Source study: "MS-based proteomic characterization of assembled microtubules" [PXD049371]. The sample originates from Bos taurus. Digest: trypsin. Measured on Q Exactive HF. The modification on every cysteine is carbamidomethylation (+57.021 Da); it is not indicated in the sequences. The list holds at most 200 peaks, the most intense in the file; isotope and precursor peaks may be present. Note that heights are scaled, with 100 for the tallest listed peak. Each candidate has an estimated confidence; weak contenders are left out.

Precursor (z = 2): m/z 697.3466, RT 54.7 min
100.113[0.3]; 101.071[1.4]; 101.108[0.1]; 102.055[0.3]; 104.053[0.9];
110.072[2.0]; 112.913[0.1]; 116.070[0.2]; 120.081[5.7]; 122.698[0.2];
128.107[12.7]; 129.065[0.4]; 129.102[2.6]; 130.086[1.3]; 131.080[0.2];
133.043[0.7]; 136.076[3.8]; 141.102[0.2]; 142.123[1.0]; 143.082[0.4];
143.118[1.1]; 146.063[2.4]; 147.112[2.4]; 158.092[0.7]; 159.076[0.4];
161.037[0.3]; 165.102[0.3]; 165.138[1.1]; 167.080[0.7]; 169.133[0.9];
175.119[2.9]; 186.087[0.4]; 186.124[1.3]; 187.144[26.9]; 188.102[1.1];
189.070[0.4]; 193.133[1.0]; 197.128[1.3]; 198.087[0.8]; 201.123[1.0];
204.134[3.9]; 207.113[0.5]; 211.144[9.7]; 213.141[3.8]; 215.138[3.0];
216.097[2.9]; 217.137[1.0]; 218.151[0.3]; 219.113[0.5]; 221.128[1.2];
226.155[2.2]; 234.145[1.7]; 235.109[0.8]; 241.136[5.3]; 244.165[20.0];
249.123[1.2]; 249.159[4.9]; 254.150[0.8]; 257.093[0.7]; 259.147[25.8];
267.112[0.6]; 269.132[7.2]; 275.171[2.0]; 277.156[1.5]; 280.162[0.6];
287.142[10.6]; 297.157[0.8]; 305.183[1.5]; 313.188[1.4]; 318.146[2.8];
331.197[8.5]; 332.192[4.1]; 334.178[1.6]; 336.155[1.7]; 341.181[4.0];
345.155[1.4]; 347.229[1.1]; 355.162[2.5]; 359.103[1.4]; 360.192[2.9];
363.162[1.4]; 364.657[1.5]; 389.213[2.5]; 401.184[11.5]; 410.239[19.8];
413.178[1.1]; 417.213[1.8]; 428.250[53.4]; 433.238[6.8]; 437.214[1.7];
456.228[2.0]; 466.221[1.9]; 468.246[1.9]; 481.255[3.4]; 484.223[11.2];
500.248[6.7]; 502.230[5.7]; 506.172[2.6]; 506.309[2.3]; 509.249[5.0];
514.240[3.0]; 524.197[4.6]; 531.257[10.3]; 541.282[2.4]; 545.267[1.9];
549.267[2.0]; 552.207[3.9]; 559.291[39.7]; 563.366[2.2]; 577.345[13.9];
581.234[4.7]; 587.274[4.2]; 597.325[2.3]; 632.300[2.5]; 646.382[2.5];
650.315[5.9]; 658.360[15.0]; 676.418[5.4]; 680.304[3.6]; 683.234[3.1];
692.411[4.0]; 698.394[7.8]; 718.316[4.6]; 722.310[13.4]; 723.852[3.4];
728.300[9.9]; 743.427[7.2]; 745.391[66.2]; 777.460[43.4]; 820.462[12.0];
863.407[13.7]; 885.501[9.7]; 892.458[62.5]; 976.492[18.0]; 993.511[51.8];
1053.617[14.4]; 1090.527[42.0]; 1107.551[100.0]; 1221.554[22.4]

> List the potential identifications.
* [Delta:H(2)C(2)]-IM[Oxidation]NTFSVMPSPK (confidence 90%)

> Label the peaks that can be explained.
101.108 is immonium K; 104.053 is immonium M; 120.081 is immonium F; 129.102 is y1-H2O; 130.086 is y1-NH3; 147.112 is y1; 188.102 is NT-CO internal; 198.087 is NT-H2O internal; 207.113 is FS-CO internal; 216.097 is NT internal; 221.128 is TF-CO internal; 226.155 is y2-H2O; 235.109 is FS internal; 244.165 is y2; 249.123 is TF internal; 259.147 is a2; 269.132 is b2-H2O; 287.142 is b2; 313.188 is y3-H2O; 318.146 is SVM internal; 331.197 is y3; 334.178 is FSV internal; 336.155 is TFS internal; 401.184 is b3; 410.239 is y4-H2O; 428.250 is y4; 484.223 is b4-H2O; 502.230 is b4; 541.282 is y5-H2O; 559.291 is y5; 658.360 is y6; 718.316 is b6-H2O; 745.391 is y7; 892.458 is y8; 993.511 is y9; 1090.527 is y10-NH3; 1107.551 is y10

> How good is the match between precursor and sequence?
The deviation from the calculated m/z of 697.3463 is +0.4 ppm.

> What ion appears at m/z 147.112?
The peak at m/z 147.112 is the ion y1, which here means the last residue (K), charge 1+.

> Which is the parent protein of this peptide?
Tubulin beta-6 chain (TUBB6, Q2HJ81), residues 163 to 174; the same sequence is also encoded elsewhere (other genes: 2).

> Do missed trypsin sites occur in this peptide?
None present.